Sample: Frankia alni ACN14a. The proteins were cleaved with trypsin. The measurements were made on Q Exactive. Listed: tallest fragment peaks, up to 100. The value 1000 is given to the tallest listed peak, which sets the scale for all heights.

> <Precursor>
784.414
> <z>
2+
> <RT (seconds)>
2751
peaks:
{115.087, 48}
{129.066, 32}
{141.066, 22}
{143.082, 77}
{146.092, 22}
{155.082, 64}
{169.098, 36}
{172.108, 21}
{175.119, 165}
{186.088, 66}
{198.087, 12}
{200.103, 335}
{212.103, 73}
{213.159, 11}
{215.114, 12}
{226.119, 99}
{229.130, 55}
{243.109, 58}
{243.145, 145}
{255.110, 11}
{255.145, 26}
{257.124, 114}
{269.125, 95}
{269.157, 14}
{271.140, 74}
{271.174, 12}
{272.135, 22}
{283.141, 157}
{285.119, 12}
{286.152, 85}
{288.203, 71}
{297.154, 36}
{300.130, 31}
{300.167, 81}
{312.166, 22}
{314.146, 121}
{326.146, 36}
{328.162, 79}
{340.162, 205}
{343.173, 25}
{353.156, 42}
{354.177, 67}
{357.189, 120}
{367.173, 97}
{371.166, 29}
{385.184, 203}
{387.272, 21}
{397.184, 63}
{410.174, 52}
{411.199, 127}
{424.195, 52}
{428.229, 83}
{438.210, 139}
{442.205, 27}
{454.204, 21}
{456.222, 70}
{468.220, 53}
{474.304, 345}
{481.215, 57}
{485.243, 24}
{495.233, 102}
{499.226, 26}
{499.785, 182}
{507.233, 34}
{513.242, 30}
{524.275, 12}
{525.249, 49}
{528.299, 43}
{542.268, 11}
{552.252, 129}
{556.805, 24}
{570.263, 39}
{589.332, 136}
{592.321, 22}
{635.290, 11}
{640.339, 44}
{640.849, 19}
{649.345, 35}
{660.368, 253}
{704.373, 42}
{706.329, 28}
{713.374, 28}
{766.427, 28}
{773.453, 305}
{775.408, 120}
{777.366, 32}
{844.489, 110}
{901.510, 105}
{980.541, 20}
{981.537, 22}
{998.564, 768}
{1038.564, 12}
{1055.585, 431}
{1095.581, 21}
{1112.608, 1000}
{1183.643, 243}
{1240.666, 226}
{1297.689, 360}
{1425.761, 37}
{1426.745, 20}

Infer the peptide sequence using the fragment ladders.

Precursor m/z = 784.414, charge = 2+, neutral mass = 1566.813 Da.

y series, reading in from the C-terminus, initial value water plus a proton (19.018):
y1 175.119: +156.101 = R
y2 288.203: +113.084 = L/I
y3 387.272: +99.069 = V
y4 474.304: +87.032 = S
y5 589.332: +115.028 = D
y6 660.368: +71.036 = A
y7 773.453: +113.085 = L/I
y8 844.489: +71.036 = A
y9 901.510: +57.021 = G
y10 998.564: +97.054 = P
y11 1055.585: +57.021 = G
y12 1112.608: +57.023 = G
y13 1183.643: +71.035 = A
y14 1240.666: +57.023 = G
y15 1297.689: +57.023 = G
Subtracting the last y ion from MH+: 270.13 = perhaps N + R (order unknown)

Start at 1.007 (a proton) and follow the b series from the N-terminus:
b2 143.082: +142.075 = maybe A + A
b3 200.103: +57.021 = G
b4 271.140: +71.037 = A
b5 328.162: +57.022 = G
b6 385.184: +57.022 = G
b7 456.222: +71.038 = A
b8 513.242: +57.020 = G
b9 570.263: +57.021 = G

These steps get as far as [142.075]GAGGAGGPGALADSVLR, leaving the gaps open. Leu and Ile weigh the same, so both are written L.

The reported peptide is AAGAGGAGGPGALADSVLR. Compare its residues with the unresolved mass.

AA weighs 142.074, for the gap of 142.075.
Total: 1566.811 Da calculated, 1566.813 Da from the precursor.

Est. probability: 0.99
Labelled peaks:
115.087  a2
129.066  int AG
143.082  b2
155.082  int GP
172.108  a3
175.119  y1
186.088  int GAG
200.103  b3
212.103  int GGP
213.159  int VL
226.119  int PGA
243.109  int GAGG
243.145  a4
257.124  int AGAG
269.125  int GGPG
271.140  b4
271.174  y2-NH3
283.141  int AGGP
288.203  y2
300.167  a5
328.162  b5
357.189  a6
367.173  b6-H2O
385.184  b6
387.272  y3
438.210  b7-H2O
456.222  b7
474.304  y4
485.243  a8
495.233  b8-H2O
499.785  y10++
513.242  b8
528.299  y11++
542.268  a9
552.252  b9-H2O
556.805  y12++
570.263  b9
589.332  y5
592.321  y13++
640.339  y15-H2O++
649.345  y15++
660.368  y6
704.373  y17-H2O++
706.329  b11-H2O
713.374  y17++
773.453  y7
775.408  precursor-H2O++
777.366  b12-H2O
844.489  y8
901.510  y9
981.537  y10-NH3
998.564  y10
1038.564  y11-NH3
1055.585  y11
1095.581  y12-NH3
1112.608  y12
1183.643  y13
1240.666  y14
1297.689  y15